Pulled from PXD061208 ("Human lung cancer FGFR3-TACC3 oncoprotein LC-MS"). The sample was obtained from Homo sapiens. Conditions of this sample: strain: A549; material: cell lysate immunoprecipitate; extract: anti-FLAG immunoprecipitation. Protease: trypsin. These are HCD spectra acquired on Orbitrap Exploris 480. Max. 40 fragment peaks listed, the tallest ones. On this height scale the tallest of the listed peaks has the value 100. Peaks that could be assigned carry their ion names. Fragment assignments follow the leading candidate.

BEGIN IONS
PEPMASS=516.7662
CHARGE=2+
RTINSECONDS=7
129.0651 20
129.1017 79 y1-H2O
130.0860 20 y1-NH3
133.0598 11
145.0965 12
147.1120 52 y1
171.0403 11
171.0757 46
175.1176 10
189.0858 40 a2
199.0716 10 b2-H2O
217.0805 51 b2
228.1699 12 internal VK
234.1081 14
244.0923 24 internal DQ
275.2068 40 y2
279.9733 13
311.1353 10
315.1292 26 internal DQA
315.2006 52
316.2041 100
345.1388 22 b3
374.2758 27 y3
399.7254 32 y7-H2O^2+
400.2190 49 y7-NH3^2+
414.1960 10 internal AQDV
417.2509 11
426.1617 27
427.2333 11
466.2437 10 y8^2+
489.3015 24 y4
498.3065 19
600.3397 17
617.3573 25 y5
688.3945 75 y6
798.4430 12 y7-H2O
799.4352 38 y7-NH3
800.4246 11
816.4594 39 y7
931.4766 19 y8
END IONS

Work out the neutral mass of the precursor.
1031.518 Da, calculated as (m/z − 1.00728) × 2.

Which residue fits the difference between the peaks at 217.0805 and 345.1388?
The residue mass of glutamine (Q) is 128.0586, which matches the gap of 128.0583.

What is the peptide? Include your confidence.
TDQAQDVKK
Conf.: 99%
Other possibilities: none close

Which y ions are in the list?
y1, y2, y3, y4, y5, y6, y7 and y8.

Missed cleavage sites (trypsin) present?
No cut occurred after K8, so the count is 1.

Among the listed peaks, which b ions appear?
b2 and b3.

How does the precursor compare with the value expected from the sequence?
The error is -6.7 ppm, given a calculated m/z of 516.7696.